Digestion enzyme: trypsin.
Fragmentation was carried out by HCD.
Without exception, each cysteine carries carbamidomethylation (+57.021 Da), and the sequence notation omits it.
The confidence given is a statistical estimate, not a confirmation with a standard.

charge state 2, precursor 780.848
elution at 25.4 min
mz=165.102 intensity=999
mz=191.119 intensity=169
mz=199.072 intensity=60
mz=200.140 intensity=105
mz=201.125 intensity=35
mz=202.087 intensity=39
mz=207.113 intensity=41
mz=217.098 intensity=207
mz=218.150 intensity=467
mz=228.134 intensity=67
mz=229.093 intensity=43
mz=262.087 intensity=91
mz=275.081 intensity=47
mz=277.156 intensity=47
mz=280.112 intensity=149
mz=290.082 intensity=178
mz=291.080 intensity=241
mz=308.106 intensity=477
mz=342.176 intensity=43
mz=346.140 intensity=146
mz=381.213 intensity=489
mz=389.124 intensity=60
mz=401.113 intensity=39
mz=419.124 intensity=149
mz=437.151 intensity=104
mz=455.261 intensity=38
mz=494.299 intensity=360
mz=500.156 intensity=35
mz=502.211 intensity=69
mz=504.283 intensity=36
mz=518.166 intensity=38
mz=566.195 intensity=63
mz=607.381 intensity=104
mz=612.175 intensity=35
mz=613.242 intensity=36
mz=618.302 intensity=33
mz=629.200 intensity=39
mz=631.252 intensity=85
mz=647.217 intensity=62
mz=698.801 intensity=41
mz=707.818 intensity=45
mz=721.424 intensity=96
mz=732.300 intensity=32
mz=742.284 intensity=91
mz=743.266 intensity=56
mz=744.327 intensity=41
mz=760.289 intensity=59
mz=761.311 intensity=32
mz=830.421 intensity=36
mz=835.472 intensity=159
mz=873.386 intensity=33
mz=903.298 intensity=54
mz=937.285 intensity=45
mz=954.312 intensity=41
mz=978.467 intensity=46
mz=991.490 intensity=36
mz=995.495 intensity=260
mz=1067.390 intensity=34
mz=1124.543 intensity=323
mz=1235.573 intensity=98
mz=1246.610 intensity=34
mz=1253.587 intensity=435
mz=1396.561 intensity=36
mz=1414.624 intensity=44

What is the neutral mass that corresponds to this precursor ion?
By the relation M = (m/z − 1.00728) × 2, M is 1559.681 Da.

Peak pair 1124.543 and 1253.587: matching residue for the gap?
The two peaks differ by 129.044; this matches glutamate (E), residue mass 129.043.

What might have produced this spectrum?
- FCEECNNILYAK [0.99]

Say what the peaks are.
[(200.140, "y2-H2O"), (201.125, "y2-NH3"), (218.150, "y2"), (228.134, "internal-NI"), (229.093, "internal-NN"), (262.087, "internal-CE-CO"), (275.081, "internal-CN"), (277.156, "internal-LY"), (280.112, "a2"), (290.082, "internal-CE"), (308.106, "b2"), (342.176, "internal-NNI"), (381.213, "y3"), (389.124, "internal-CNN"), (401.113, "internal-CEE-H2O"), (419.124, "internal-CEE"), (437.151, "b3"), (455.261, "internal-NNIL"), (494.299, "y4"), (502.211, "internal-CNNI"), (504.283, "internal-NILY"), (518.166, "internal-ECNN"), (566.195, "b4"), (607.381, "y5"), (698.801, "y11-NH3^2"), (721.424, "y6"), (835.472, "y7"), (937.285, "b7-NH3"), (954.312, "b7"), (978.467, "y8-NH3"), (995.495, "y8"), (1067.390, "b8"), (1124.543, "y9"), (1235.573, "y10-H2O"), (1253.587, "y10"), (1396.561, "b11-H2O")]